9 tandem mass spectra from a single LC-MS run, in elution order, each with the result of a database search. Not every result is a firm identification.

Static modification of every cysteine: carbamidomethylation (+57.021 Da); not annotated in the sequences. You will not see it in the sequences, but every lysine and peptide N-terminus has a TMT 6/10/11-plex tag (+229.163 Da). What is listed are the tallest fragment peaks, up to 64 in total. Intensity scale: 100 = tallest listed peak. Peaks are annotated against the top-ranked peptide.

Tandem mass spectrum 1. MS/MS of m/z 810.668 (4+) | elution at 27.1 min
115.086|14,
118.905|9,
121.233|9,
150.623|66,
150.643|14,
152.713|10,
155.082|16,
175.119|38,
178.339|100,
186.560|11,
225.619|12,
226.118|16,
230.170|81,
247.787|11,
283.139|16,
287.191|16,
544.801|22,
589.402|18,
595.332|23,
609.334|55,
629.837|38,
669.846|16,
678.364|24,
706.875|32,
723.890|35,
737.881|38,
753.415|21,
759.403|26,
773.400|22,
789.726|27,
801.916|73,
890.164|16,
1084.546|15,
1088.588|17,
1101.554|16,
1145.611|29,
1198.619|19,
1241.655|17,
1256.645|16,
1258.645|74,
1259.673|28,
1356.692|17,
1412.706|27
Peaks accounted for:
* 175.119 = y1
* 589.402 = y3
* 1088.588 = y8
* 1145.611 = y9
* 1258.645 = y10
* 629.837 = y10 2+
* 678.364 = y11 2+
* 1412.706 = y12
* 706.875 = y12 2+
* 287.191 = b1
* 544.801 = b7 2+
* 609.334 = b8 2+
* 737.881 = b11 2+
* 773.400 = b12 2+
* 801.916 = b13 2+
* 1241.655 = y10-NH3
* 669.846 = y11-NH3 2+
* 155.082 = internal-GP
* 226.118 = internal-PQ
* 283.139 = internal-GPQ
* 230.170 = tag ion
Hits:
  GESGNKGEP(+15.99)GSAGPQGPP(+15.99)GPSGEEGKR | favoured

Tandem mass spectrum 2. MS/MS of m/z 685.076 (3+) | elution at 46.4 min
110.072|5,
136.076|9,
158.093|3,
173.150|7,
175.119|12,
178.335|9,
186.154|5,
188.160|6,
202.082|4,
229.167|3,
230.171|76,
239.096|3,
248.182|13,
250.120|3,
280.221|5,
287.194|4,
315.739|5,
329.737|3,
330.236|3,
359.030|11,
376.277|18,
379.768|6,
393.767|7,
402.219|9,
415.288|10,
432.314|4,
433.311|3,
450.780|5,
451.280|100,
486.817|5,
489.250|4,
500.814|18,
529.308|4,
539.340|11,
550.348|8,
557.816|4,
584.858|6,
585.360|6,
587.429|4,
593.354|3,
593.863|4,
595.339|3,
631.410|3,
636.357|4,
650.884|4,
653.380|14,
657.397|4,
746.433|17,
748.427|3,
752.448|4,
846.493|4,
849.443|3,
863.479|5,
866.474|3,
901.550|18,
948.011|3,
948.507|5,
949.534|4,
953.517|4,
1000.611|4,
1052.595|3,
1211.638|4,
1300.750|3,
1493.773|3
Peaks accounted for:
* 376.277 = y1
* 539.340 = y2
* 653.380 = y3
* 752.448 = y4
* 953.517 = y6
* 1052.595 = y7
* 587.429 = b1
* 329.737 = b2 2+
* 393.767 = b3 2+
* 901.550 = b4
* 451.280 = b4 2+
* 1000.611 = b5
* 500.814 = b5 2+
* 550.348 = b6 2+
* 593.863 = b7 2+
* 1300.750 = b8
* 650.884 = b8 2+
* 636.357 = y3-NH3
* 584.858 = b7-H2O 2+
* 748.427 = b10-H2O 2+
* 202.082 = internal-SN
* 136.076 = imm Y
* 230.171 = tag ion
* 330.236 = b2 2+ isotope
* 585.360 = b7-H2O 2+ isotope
Hits:
  KAQDVVSNVNYK as its M+1 isotope | secure
Mods: only the fixed ones | Protein: Nebulin (NEB, P20929) | Taxon: Homo sapiens | Stretches of unproven order: none

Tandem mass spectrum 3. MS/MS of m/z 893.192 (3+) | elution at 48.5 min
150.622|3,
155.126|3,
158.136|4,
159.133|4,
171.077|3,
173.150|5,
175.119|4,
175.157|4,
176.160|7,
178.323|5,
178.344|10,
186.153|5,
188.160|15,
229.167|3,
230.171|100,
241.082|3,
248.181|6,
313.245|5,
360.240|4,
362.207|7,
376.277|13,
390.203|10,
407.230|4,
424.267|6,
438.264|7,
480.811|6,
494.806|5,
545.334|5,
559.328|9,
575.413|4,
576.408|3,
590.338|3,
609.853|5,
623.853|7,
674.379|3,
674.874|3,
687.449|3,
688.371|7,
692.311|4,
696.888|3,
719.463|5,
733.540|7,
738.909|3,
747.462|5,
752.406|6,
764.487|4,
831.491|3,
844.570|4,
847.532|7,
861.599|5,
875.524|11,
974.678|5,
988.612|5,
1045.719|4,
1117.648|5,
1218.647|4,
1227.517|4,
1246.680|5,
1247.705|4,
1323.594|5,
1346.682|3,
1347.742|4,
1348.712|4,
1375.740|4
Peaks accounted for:
* 376.277 = y1
* 733.540 = y2
* 861.599 = y3
* 974.678 = y4
* 1045.719 = y5
* 390.203 = b1
* 747.462 = b2
* 875.524 = b3
* 438.264 = b3 2+
* 988.612 = b4
* 494.806 = b4 2+
* 1117.648 = b5
* 559.328 = b5 2+
* 1246.680 = b6
* 623.853 = b6 2+
* 1375.740 = b7
* 688.371 = b7 2+
* 752.406 = b8 2+
* 844.570 = y3-NH3
* 362.207 = a1
* 719.463 = a2
* 847.532 = a3
* 1347.742 = a7
* 230.171 = tag ion
Hits:
  CKQLEEEQQALQKK as its M+1 isotope | secure
Mods: only the fixed ones | Protein: Tropomyosin beta chain (TPM2, P07951) | Taxon: Homo sapiens | Stretches of unproven order: none

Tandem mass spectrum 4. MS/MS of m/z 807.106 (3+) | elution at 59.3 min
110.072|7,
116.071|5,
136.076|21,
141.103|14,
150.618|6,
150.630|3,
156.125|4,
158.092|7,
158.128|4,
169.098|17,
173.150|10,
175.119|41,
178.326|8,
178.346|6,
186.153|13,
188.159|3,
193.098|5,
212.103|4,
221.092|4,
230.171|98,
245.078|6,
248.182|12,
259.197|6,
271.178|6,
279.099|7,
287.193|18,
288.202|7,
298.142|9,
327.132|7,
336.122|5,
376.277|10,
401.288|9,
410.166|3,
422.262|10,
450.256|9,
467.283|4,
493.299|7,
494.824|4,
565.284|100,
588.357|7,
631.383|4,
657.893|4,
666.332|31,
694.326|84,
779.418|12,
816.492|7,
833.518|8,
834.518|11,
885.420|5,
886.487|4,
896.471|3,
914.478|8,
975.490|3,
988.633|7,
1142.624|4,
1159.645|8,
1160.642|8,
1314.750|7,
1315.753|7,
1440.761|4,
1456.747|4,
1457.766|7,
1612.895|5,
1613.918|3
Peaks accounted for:
* 175.119 = y1
* 288.202 = y2
* 401.288 = y3
* 631.383 = y5
* 988.633 = y6
* 494.824 = y6 2+
* 1314.750 = y9
* 657.893 = y9 2+
* 287.193 = b1
* 450.256 = b2
* 565.284 = b3
* 694.326 = b4
* 975.490 = b7
* 158.092 = y1-NH3
* 271.178 = y2-NH3
* 259.197 = a1
* 422.262 = a2
* 666.332 = a4
* 141.103 = internal-PA-CO
* 169.098 = internal-PA
* 212.103 = internal-PN
* 245.078 = internal-DE
* 279.099 = internal-YD
* 298.142 = internal-PAE
* 327.132 = internal-PND
* 588.357 = internal-KTE
* 914.478 = internal-PNDKTE
* 136.076 = imm Y
* 230.171 = tag ion
* 1315.753 = y9 isotope
Hits:
  GYDEIPAEPNDKTEILR as its M+1 isotope | secure
Mods: only the fixed ones | Protein: Titin (TTN, Q8WZ42) | Taxon: Homo sapiens | Stretches of unproven order: I5-A7, P9-D11, T13-E14

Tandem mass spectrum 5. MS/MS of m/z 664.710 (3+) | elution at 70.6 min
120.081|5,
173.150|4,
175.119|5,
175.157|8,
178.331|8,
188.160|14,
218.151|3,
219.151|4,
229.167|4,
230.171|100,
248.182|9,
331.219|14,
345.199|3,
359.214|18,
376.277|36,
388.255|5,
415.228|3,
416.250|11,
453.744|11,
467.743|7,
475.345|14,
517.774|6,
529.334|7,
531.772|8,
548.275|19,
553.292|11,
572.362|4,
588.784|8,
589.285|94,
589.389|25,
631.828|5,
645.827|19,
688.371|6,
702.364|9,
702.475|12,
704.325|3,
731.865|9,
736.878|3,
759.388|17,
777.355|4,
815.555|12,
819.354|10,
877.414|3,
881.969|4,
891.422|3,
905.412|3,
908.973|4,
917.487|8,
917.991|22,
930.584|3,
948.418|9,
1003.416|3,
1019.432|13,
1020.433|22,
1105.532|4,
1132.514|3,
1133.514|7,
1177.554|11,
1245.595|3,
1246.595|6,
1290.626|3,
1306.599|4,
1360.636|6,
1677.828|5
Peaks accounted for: nothing assigned
Hits: unidentified

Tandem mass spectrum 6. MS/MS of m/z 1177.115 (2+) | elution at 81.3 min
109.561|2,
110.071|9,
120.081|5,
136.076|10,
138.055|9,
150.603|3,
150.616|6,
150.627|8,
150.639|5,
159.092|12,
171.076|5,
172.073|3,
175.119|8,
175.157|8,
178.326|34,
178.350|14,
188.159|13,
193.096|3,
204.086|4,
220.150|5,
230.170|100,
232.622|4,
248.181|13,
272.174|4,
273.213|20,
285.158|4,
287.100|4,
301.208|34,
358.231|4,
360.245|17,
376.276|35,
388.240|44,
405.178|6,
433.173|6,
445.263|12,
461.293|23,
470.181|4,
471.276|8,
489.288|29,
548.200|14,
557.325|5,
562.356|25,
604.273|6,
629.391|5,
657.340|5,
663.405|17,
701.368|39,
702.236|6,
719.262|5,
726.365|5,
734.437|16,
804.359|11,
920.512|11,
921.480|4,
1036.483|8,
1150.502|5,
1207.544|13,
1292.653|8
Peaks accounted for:
* 376.276 = y1
* 562.356 = y2
* 663.405 = y3
* 734.437 = y4
* 920.512 = y5
* 301.208 = b1
* 388.240 = b2
* 489.288 = b3
* 701.368 = b5
* 1036.483 = b8
* 1207.544 = b10
* 471.276 = b3-H2O
* 273.213 = a1
* 360.245 = a2
* 461.293 = a3
* 172.073 = internal-NG
* 285.158 = internal-NGI
* 287.100 = internal-DNG
* 433.173 = internal-PN(+0.98)GY
* 548.200 = internal-PN(+0.98)GYD
* 136.076 = imm Y
* 159.092 = imm W
* 230.170 = tag ion
Hits:
  ASTPN(+0.98)GYDNGIIWATWK | secure
Mods: deamidation on N5 | Protein: Fibrinogen gamma chain (FGG, P02679) | Taxon: Homo sapiens | Stretches of unproven order: P4-N5, G6-D8, N9-G10

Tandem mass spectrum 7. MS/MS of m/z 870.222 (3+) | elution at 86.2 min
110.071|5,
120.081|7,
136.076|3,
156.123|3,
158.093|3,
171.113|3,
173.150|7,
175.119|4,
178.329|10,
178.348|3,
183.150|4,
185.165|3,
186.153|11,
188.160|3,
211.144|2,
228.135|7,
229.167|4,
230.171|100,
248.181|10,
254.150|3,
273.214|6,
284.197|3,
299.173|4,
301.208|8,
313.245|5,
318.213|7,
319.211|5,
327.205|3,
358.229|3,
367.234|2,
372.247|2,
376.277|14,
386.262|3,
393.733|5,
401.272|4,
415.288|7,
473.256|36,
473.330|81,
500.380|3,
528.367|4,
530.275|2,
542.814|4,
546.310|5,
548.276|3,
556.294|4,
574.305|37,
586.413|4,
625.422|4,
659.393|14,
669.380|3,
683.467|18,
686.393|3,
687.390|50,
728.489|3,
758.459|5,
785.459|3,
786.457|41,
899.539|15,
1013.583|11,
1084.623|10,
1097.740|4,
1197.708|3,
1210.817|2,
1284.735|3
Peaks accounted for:
* 376.277 = y1
* 473.330 = y2
* 586.413 = y3
* 683.467 = y4
* 1097.740 = y6
* 301.208 = b1
* 358.229 = b2
* 473.256 = b3
* 574.305 = b4
* 687.390 = b5
* 786.457 = b6
* 899.539 = b7
* 1013.583 = b8
* 1084.623 = b9
* 1197.708 = b10
* 1284.735 = b11
* 556.294 = b4-H2O
* 669.380 = b5-H2O
* 273.214 = a1
* 546.310 = a4
* 659.393 = a5
* 758.459 = a6
* 171.113 = internal-LG
* 183.150 = internal-PL-CO
* 211.144 = internal-PL
* 228.135 = internal-LN
* 284.197 = internal-ILG
* 299.173 = internal-LNA
* 327.205 = internal-VLN
* 415.288 = internal-GK
* 625.422 = internal-LGKP
* 230.171 = tag ion
Hits:
  AGDTIVLNAISILGKPLPK as its M+1 isotope | secure
Mods: only the fixed ones | Protein: Titin (TTN, Q8WZ42) | Taxon: Homo sapiens | Stretches of unproven order: G14-K15

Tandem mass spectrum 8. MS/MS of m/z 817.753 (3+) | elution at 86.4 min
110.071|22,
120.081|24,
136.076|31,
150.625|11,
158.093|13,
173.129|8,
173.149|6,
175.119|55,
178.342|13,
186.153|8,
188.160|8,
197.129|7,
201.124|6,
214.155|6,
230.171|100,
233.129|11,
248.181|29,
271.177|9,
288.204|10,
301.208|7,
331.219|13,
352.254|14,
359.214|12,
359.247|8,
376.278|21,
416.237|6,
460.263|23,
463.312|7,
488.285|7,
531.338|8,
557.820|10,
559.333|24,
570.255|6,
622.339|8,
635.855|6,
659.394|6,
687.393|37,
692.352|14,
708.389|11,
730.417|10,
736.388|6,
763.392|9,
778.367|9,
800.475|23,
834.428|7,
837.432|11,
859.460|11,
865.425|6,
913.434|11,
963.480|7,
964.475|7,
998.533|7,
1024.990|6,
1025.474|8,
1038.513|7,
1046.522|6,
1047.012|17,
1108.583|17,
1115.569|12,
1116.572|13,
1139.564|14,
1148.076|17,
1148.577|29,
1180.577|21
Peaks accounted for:
* 175.119 = y1
* 288.204 = y2
* 359.247 = y3
* 488.285 = y4
* 730.417 = y6
* 859.460 = y7
* 557.820 = y9 2+
* 622.339 = y10 2+
* 359.214 = b1
* 460.263 = b2
* 559.333 = b3
* 687.393 = b4
* 800.475 = b5
* 1046.522 = b15 2+
* 158.093 = y1-NH3
* 271.177 = y2-NH3
* 998.533 = y8-NH3
* 331.219 = a1
* 531.338 = a3
* 659.394 = a4
* 136.076 = imm Y
* 230.171 = tag ion
Hits:
  ETVQLYEDEVRELEEALR as its M+1 isotope | probable
Mods: only the fixed ones | Protein: Synemin (SYNM, O15061) | Taxon: Homo sapiens | Stretches of unproven order: Y6-D8, V10-R11, L13-E14

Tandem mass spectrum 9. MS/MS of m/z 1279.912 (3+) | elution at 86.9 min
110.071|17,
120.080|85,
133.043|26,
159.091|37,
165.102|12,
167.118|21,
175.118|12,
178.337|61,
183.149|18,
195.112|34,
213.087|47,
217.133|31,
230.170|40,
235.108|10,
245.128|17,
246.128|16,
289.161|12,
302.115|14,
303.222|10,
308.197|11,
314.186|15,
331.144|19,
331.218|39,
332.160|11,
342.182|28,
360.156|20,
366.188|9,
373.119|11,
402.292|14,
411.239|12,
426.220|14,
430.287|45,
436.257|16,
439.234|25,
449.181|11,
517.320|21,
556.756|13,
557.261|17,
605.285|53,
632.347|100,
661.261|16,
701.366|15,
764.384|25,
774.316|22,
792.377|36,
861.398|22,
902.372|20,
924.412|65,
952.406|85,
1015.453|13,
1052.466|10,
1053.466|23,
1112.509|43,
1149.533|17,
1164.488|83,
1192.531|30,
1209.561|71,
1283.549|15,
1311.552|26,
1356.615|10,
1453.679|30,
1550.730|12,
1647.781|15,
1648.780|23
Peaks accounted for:
* 175.118 = y1
* 289.161 = y3
* 426.220 = y4
* 557.261 = y5
* 774.316 = y7
* 902.372 = y8
* 1015.453 = y9
* 1112.509 = y10
* 556.756 = y10 2+
* 1209.561 = y11
* 605.285 = y11 2+
* 1356.615 = y12
* 1453.679 = y13
* 1550.730 = y14
* 1647.781 = y15
* 331.218 = b1
* 430.287 = b2
* 517.320 = b3
* 632.347 = b4
* 792.377 = b5
* 952.406 = b6
* 1164.488 = b8
* 1311.552 = b9
* 1192.531 = y11-NH3
* 303.222 = a1
* 402.292 = a2
* 764.384 = a5
* 924.412 = a6
* 167.118 = internal-PP-CO
* 195.112 = internal-PP
* 213.087 = internal-PD
* 217.133 = internal-PF-CO
* 245.128 = internal-PF
* 302.115 = internal-WD
* 308.197 = internal-PPI
* 331.144 = internal-CLG
* 342.182 = internal-PPF
* 360.156 = internal-PDF
* 373.119 = internal-CPD
* 436.257 = internal-PPIQ
* 439.234 = internal-PPPF
* 449.181 = internal-DFW
* 661.261 = internal-PDFWD
* 110.071 = imm H
* 120.080 = imm F
* 133.043 = imm C(cam)
* 159.091 = imm W
* 230.170 = tag ion
* 1648.780 = y15 isotope
Hits:
  TVSDCCPDFWDFCLGVPPPFPPIQGCMHGGR as its M+2 isotope | secure
Mods: only the fixed ones | Protein: Tubulointerstitial nephritis antigen-like (TINAGL1, Q9GZM7) | Taxon: Homo sapiens | Stretches of unproven order: P7-D8, W10-V16, G25-C26

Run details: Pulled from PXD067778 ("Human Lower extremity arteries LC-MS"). Sample organism: Homo sapiens. Sample details: material: lower extremity artery. Cleaved with trypsin. The mass spectrometer used was TripleTOF 5600, with HCD as the fragmentation method.